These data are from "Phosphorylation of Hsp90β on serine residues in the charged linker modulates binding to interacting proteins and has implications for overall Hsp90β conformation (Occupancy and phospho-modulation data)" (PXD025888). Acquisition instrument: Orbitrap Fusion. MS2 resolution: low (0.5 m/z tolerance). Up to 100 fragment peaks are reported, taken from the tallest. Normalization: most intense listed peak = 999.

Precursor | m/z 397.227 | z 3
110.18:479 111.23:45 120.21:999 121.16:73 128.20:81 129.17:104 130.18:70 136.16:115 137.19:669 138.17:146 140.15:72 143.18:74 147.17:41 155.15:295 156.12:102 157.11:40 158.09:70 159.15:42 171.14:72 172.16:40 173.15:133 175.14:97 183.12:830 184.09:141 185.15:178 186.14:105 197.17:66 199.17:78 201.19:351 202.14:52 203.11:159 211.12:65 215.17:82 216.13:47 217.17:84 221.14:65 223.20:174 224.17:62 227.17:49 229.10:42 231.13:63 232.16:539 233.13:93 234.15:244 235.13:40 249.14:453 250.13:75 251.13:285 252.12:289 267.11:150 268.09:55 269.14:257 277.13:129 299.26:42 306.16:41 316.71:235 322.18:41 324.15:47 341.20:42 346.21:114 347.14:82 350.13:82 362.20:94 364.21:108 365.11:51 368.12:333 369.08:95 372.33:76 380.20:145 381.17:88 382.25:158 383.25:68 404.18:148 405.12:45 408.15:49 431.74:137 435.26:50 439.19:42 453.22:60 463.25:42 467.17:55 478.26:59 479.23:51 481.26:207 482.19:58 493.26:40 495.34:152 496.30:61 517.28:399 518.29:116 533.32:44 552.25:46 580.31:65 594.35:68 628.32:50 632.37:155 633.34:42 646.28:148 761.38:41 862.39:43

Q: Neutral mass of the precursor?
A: By the relation M = (m/z − 1.00728) × 3, M is 1188.659 Da.

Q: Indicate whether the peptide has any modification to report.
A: Yes, it has a heavy SILAC label on K10.

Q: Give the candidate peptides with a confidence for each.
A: EVVTEHLINK[+8.0142]
Probability correct: 0.99

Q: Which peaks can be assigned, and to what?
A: 110.18 [imm H], 137.19 [y_1-H2O], 155.15 [y_1], 201.19 [a_2], 211.12 [b_2-H2O], 229.10 [b_2], 251.13 [y_2-H2O], 252.12 [y_2-NH3], 269.14 [y_2], 316.71 [y_5++], 364.21 [y_3-H2O], 382.25 [y_3], 431.74 [y_7++], 481.26 [y_8++], 495.34 [y_4], 496.30 [y_4 isotope], 632.37 [y_5], 633.34 [y_5 isotope], 761.38 [y_6], 862.39 [y_7]

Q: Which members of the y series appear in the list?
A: y1, y2, y3, y4, y5, y6, y7 and y8.

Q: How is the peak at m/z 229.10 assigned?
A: m/z 229.10: b_2, the first 2 residues (EV), charge 1+.

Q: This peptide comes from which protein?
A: Cullin-3 (CUL3, Q13618), residues 79 to 88.